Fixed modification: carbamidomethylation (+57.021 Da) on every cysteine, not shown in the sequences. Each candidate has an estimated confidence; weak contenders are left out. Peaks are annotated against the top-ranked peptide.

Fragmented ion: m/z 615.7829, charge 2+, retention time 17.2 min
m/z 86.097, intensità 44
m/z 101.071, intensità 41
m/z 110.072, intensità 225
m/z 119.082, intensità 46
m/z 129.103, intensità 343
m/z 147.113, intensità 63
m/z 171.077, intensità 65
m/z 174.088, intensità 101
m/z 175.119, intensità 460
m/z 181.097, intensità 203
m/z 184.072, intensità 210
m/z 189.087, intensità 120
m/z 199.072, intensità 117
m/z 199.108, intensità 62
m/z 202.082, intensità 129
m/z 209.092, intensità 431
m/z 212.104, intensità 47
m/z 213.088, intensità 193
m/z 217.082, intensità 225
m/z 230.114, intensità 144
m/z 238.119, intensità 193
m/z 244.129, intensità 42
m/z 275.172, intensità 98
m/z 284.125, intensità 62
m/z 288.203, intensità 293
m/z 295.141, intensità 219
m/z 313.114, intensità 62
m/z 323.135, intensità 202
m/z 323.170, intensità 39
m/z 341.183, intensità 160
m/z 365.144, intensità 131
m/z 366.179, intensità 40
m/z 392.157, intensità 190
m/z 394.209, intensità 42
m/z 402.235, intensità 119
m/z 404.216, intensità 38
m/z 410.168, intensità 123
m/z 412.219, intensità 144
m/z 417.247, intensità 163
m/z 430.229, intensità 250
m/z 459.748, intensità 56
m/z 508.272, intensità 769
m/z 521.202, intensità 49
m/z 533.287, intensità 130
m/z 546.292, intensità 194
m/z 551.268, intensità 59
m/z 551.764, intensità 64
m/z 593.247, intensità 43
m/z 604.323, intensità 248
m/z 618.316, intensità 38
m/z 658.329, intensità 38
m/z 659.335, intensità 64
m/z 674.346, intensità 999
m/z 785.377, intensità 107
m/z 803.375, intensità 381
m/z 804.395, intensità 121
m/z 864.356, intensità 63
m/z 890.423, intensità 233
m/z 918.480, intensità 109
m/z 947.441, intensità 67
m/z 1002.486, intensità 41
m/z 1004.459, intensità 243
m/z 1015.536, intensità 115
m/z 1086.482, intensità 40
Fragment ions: y1 +R 175.119; y2 +I 288.203; y3 +E 417.247; y4 +E 546.292; y6 +GA 674.346; y8 +SE 890.423; y9 +G 947.441; y10 +G 1004.459; y11^2 +P 551.268; b3 +EPG 284.125; y7-18 785.377; b2-18 209.092; b4-18 323.135; b5-18 410.168; a2 199.108; internal-GGS-18 184.072; internal-GGS 202.082; internal-PGG 212.104; imm L/I 86.097
Putative peptide: EPGGSEGAEEIR
Confidence in the match: almost certain
Also possible: none
Chemical formula: C49H79N15O22
Bonds covered: 9 of 11
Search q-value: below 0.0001
Organism: Paracoccus denitrificans
Precursor neutral mass: 1229.551 Da
Likely co-fragmented peptide: TDPDKAAMQVR, charge 2, m/z 616.31; its peaks: b2 217.082; y4 533.287; y5 604.323; y8 918.480; y9 1015.536

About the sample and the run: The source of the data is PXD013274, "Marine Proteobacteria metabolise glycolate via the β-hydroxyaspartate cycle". Source species: Paracoccus denitrificans PD1222. The sample: strain: PD1222; material: cells; time: mid-exponential phase; extract: SDS lysate, tryptic peptides (SP3). The peptides come from proteins digested with trypsin. The instrument was Q Exactive.